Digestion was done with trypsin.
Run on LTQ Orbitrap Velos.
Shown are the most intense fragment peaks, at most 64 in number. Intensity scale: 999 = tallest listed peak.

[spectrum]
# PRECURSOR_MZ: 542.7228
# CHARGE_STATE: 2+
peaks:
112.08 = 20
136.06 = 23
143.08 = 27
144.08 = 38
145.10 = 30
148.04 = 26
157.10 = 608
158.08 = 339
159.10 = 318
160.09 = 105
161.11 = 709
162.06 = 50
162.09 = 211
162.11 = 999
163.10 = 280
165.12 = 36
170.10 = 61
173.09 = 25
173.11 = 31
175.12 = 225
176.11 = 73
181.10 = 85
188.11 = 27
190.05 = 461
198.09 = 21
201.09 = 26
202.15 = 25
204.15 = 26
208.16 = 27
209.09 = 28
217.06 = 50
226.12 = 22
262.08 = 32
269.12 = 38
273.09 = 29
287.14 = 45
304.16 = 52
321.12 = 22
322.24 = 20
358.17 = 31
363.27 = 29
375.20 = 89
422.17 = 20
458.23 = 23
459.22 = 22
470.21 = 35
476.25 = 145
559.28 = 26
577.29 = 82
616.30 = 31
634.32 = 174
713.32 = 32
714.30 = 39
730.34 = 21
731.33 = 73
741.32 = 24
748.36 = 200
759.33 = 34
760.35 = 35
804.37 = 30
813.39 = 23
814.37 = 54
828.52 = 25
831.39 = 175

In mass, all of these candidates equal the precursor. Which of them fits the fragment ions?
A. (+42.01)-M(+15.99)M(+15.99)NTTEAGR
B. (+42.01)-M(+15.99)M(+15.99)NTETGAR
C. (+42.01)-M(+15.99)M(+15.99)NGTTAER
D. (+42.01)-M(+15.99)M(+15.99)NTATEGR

Candidate C: (+42.01)-M(+15.99)M(+15.99)NGTTAER. Matched b and y ions stand at 4 for A, 4 for B, 8 for C and 4 for D.

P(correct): 99%
Fragment annotation: b1 = 190.05, y1 = 175.12, y7 = 748.36, y8-CH4SO = 831.39, y6 = 634.32, y4 = 476.25, y3 = 375.20, y5 = 577.29, y7-NH3 = 731.33, y2 = 304.16, a1 = 162.06, y2-NH3 = 287.14, y3-NH3 = 358.17, y6-H2O = 616.30, b2-CH4SO = 273.09, y5-H2O = 559.28, y4-H2O = 458.23, y4-NH3 = 459.22, y7-H2O = 730.34